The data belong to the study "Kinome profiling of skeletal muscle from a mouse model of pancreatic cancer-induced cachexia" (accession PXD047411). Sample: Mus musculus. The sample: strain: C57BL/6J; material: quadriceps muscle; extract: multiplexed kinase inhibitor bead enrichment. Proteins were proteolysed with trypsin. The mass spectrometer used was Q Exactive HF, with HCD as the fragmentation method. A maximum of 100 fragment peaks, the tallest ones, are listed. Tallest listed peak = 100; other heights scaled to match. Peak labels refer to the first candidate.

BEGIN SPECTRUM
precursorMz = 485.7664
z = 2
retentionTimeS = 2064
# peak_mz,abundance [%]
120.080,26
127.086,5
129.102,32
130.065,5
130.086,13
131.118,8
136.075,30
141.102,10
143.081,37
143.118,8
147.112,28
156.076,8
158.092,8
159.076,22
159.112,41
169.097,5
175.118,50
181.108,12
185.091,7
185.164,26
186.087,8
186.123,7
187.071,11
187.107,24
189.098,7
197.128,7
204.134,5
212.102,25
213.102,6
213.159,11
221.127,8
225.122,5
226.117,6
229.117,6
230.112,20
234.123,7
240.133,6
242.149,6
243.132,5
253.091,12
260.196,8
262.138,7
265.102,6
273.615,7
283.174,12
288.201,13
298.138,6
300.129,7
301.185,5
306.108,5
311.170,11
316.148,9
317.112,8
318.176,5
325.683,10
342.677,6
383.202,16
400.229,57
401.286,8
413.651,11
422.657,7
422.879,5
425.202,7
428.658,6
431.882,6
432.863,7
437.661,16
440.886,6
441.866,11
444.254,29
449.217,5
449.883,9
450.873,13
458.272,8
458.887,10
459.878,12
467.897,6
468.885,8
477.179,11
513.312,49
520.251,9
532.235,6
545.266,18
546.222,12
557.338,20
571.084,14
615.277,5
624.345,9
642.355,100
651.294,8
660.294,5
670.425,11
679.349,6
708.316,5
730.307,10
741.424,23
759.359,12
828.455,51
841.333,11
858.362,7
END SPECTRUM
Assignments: 175.118 is y1+ +R, 400.229 is y3+ +PQ, 513.312 is y4+ +L, 642.355 is y5+ +E, 741.424 is y6+ +V, 828.455 is y7+ +S, 143.081 is b2+ +AA, 230.112 is b3+ +S, 158.092 is y1-NH3+, 383.202 is y3-NH3+, 624.345 is y5-H2O+, 212.102 is b3-H2O+, 311.170 is b4-H2O+, 298.138 is SVE-H2O internal, 316.148 is SVE internal
Candidate peptides: {"AASVELPQR": "99%"}
PTMs: none
Chemical formula: C41H71N13O14
Calculated monoisotopic mass: 969.5243 Da
Explained intensity: 35%
Bond coverage: 6 of 8
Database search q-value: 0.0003
Measured neutral mass: 969.518 Da